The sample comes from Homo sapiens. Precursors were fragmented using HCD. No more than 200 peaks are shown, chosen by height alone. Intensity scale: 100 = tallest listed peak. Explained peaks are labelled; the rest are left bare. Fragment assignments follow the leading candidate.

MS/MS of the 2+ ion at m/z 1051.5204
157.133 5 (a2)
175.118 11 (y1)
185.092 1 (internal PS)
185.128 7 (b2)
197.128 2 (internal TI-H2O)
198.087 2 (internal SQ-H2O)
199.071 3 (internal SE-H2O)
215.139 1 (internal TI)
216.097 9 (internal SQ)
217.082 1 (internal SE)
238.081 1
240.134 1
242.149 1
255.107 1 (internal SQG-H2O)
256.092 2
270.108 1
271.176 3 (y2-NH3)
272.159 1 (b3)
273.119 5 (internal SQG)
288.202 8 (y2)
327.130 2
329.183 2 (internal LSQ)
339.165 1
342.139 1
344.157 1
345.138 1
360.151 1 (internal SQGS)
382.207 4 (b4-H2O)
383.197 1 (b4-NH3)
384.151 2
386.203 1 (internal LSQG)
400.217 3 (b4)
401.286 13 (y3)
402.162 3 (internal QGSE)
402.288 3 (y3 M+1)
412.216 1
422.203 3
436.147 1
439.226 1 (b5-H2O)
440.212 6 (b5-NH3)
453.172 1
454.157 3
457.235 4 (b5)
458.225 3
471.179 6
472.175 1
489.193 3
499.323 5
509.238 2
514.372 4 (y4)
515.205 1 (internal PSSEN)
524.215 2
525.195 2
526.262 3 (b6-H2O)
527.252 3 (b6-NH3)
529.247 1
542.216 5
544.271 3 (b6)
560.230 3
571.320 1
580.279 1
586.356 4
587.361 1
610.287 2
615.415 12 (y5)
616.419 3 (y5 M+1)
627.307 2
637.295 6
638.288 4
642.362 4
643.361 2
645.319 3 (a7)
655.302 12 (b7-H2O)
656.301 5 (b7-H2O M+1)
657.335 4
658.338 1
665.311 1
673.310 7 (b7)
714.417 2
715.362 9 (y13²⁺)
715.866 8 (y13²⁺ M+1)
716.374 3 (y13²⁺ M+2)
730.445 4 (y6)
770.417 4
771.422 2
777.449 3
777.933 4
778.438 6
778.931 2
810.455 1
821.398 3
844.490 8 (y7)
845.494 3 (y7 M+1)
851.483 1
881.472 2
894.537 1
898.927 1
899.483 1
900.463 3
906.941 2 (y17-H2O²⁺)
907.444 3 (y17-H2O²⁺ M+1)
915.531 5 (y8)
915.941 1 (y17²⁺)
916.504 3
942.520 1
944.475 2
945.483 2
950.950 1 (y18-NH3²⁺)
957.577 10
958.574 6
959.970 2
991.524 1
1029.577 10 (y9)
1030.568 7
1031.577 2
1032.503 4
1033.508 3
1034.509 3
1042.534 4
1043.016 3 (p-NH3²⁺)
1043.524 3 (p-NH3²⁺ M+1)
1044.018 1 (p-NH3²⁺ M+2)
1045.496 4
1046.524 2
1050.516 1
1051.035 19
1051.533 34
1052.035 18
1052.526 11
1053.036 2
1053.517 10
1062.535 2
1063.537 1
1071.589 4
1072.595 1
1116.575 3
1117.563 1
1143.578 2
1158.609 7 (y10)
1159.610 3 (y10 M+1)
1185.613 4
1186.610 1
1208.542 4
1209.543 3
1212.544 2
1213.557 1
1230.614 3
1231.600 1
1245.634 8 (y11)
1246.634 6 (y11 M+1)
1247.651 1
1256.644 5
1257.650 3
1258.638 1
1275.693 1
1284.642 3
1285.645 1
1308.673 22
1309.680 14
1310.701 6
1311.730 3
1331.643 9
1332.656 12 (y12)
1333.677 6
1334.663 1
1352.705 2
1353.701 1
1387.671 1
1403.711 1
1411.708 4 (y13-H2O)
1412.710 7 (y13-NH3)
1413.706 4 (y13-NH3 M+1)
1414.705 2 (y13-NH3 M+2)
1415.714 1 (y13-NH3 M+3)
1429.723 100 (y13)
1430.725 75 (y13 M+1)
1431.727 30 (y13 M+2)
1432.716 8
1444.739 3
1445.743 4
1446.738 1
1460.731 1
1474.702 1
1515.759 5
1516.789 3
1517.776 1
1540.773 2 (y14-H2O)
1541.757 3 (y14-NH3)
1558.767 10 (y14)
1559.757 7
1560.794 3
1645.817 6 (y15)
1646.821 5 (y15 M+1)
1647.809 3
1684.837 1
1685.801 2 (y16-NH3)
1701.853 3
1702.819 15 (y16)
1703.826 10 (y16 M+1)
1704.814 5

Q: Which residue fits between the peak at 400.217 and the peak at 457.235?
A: gap=57.018; residue=glycine (G); residue mass=57.021

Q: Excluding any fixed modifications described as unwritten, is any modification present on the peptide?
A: No, none.

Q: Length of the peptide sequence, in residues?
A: Its length is 20 residues.

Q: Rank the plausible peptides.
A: ALSQGSEPSSENANDTIILR
Chance of being right: 0.99